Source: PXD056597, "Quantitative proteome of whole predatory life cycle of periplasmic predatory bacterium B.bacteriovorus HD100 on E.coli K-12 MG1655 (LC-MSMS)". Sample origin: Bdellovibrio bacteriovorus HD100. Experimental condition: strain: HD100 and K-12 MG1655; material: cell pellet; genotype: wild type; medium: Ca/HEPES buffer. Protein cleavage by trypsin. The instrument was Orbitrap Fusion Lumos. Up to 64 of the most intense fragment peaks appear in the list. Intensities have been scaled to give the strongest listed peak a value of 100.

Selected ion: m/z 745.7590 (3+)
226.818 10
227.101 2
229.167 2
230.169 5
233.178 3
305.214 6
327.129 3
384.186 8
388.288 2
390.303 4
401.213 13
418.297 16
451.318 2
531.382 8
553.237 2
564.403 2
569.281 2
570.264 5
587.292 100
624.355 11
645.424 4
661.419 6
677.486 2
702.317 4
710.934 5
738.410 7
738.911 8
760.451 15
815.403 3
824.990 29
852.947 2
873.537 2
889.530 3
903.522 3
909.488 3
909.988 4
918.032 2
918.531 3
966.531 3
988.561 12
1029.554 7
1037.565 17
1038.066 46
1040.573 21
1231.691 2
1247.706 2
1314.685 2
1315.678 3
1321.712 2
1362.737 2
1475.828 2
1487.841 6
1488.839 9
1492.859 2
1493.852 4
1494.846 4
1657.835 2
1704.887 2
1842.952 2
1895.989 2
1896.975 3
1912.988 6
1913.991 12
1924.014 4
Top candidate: [+304.2071]-LLNDLDK[+304.2071]LDWPER
Posterior probability: 0.99
Elemental formula: C89[13C]14H165N21[15N]4O29
Intensity explained: 59%
Source protein: Leucine--tRNA ligase (leuS, Q6MQU3)
Residues: 201-213
Species: Bdellovibrio bacteriovorus
Residues whose order the peaks leave open: P11-R13
Fragment annotation:
401.213	y3
587.292	y4
702.317	y5
815.403	y6
1247.706	y7
624.355	y7++
1362.737	y8
738.410	y9++
1704.887	y11
852.947	y11++
909.488	y12++
418.297	b1
531.382	b2
645.424	b3
760.451	b4
873.537	b5
988.561	b6
710.934	b7++
824.990	b9++
918.032	b10++
384.186	y3-NH3
569.281	y4-H2O
570.264	y4-NH3
390.303	a1
227.101	int PE
661.419	int LDK[+304.2071]
305.214	intact tag
738.911	y9++ isotope
909.988	y12++ isotope
918.531	b10++ isotope